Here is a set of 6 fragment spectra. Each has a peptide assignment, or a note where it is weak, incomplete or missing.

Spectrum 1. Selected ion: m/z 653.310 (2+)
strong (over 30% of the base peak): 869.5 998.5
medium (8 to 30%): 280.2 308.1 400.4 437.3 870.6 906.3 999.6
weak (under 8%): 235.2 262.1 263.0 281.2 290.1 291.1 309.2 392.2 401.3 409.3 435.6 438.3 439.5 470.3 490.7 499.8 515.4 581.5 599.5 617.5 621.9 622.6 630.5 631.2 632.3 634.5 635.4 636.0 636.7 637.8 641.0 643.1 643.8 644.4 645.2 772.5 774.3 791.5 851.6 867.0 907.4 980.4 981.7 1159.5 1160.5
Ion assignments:
400.4 → y4
515.4 → y5 +D
869.5 → y8 +PQE
998.5 → y9 +E
499.8 → y9^2+
308.1 → b2 +[Carbamidomethyl]-SY
437.3 → b3 +E
791.5 → b6 +PQE
906.3 → b7 +D
1159.5 → b10 +PGV
290.1 → b2-18
280.2 → a2
401.3 → y4 isotope
438.3 → b3 isotope
870.6 → y8 isotope
907.4 → b7 isotope
999.6 → y9 isotope
1160.5 → b10 isotope
Best hit: [Carbamidomethyl]-SYEPQEDPGVK
How sure: 50%
Other possibilities: anything else (confidence 50%)

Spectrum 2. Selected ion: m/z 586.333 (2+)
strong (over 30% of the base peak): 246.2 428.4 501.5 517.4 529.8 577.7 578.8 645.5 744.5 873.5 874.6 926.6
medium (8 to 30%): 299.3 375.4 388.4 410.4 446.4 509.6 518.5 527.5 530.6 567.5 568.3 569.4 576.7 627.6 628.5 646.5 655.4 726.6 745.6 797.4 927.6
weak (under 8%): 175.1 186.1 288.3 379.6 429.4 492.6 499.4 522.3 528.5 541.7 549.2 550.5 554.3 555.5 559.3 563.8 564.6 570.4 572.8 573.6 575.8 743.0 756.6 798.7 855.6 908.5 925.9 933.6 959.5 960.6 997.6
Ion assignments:
175.1 → y1 +R
246.2 → y2 +A
375.4 → y3 +Q[Deamidated]
446.4 → y4 +A
517.4 → y5 +A
645.5 → y6 +Q
744.5 → y7 +V
873.5 → y8 +E
501.5 → y9^2+ +K
529.8 → y10^2+ +G
299.3 → b3 +LGK
428.4 → b4 +E
527.5 → b5 +V
655.4 → b6 +Q
726.6 → b7 +A
797.4 → b8 +A
926.6 → b9 +Q[Deamidated]
997.6 → b10 +A
628.5 → y6-17
855.6 → y8-18
410.4 → b4-18
908.5 → b9-18
577.7 → prec-18^2+
518.5 → y5 isotope
528.5 → b5 isotope
646.5 → y6 isotope
745.6 → y7 isotope
874.6 → y8 isotope
927.6 → b9 isotope
Best hit: LGKEVQAAQ[Deamidated]AR
How sure: 99%
Other possibilities: none close
Mods: deamidation on Q9
Molecular formula: C49H86N16O17
Bonds covered: 10 of 10

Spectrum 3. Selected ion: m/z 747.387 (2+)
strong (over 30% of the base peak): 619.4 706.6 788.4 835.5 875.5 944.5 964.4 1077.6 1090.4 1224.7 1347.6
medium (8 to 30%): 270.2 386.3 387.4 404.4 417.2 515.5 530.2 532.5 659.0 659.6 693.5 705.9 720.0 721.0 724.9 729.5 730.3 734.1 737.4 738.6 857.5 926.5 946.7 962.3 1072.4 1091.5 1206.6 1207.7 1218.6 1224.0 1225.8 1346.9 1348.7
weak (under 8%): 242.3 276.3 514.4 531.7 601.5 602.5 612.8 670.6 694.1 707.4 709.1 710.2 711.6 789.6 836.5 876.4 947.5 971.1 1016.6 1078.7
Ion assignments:
276.3 → y2 +EK
404.4 → y3 +Q
532.5 → y4 +Q
619.4 → y5 +S
706.6 → y6 +S
835.5 → y7 +E
964.4 → y8 +E
1077.6 → y9 +L
1224.7 → y10 +F
612.8 → y10^2+
270.2 → b2 +[Carbamidomethyl]-IV
417.2 → b3 +F
530.2 → b4 +L
659.6 → b5 +E
788.4 → b6 +E
875.5 → b7 +S
962.3 → b8 +S
1090.4 → b9 +Q
1218.6 → b10 +Q
1347.6 → b11 +E
386.3 → y3-18
514.4 → y4-18
602.5 → y5-17
1206.6 → y10-18
857.5 → b7-18
944.5 → b8-18
242.3 → a2
738.6 → prec-18^2+
836.5 → y7 isotope
876.4 → b7 isotope
1078.7 → y9 isotope
1091.5 → b9 isotope
1207.7 → y10-18 isotope
1225.8 → y10 isotope
1348.7 → b11 isotope
Best hit: [Carbamidomethyl]-IVFLEESSQQEK
How sure: 75%
Other possibilities: anything else (confidence 25%)

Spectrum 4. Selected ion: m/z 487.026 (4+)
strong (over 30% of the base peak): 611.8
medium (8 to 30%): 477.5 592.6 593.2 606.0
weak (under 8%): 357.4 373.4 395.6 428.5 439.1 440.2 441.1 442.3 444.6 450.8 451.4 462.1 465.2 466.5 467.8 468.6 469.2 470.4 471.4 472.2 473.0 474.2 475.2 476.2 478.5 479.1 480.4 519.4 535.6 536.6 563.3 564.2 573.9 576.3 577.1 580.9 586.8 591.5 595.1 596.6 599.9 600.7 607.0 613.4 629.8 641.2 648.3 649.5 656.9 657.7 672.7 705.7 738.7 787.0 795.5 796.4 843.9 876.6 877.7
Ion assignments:
876.6 → y7
611.8 → y15^3+
592.6 → y9^2+ or y14^3+
877.7 → y7 isotope
Best hit: LGGKNYELH[Carbamidomethyl]PDKYILK
How sure: 65%
Other possibilities: anything else (confidence 35%)

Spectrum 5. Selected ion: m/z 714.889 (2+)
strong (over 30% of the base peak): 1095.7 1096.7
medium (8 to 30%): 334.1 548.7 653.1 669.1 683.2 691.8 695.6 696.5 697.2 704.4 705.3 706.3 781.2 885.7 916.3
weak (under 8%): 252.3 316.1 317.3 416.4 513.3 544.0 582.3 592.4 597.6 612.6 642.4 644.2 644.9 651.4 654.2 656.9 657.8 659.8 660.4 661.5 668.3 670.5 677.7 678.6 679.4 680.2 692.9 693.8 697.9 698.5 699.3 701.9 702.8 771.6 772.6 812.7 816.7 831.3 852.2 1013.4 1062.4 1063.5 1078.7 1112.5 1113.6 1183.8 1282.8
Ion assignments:
317.3 → y3 +AVK
416.4 → y4 +V
771.6 → y7 +NLQ
885.7 → y8 +N
1095.7 → y10 +PL
548.7 → y10^2+
334.1 → b2 +[Carbamidomethyl]-M[Oxidation]E
1013.4 → b8
1112.5 → b9 +V
1183.8 → b10 +A
1282.8 → b11 +V
1078.7 → y10-17
316.1 → b2-18
1096.7 → y10 isotope
1113.6 → b9 isotope
Best hit: [Carbamidomethyl]-M[Oxidation]EPLNNLQVAVK
How sure: 70%
Other possibilities: M[Oxidation]E[Carbamidomethyl]PLNNLQVAVK (confidence 5%); anything else (confidence 25%)

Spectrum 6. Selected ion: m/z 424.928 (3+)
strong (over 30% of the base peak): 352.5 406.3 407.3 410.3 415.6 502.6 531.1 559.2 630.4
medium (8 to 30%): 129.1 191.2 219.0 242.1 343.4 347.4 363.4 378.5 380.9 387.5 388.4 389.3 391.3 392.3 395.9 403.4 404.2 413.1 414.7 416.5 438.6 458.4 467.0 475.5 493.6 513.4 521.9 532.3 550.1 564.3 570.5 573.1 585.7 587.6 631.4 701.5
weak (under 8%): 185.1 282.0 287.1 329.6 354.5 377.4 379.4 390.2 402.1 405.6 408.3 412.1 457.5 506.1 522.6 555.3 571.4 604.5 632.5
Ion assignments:
604.5 → y5
352.5 → y6^2+ +V
438.6 → y7^2+ +D[Carbamidomethyl]
467.0 → y8^2+ +G
531.1 → y9^2+ +K
587.6 → y10^2+ +L
570.5 → b5
129.1 → y1-18
185.1 → a2
571.4 → b5 isotope
Best hit: VLKGD[Carbamidomethyl]VEKLSK
How sure: 30%
Other possibilities: [Carbamidomethyl]-VLKGDVEKLSK (confidence 20%); VLKGDVE[Carbamidomethyl]KLSK (confidence 10%); VLK[Carbamidomethyl]GDVEKLSK (confidence 5%); anything else (confidence 35%)

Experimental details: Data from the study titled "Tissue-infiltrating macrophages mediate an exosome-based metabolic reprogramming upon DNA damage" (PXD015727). Organism of origin: Mus musculus. Protein digestion was performed with trypsin. Instrument for these spectra: LTQ Orbitrap. Low-resolution MS/MS; allow 0.5 m/z on fragment masses.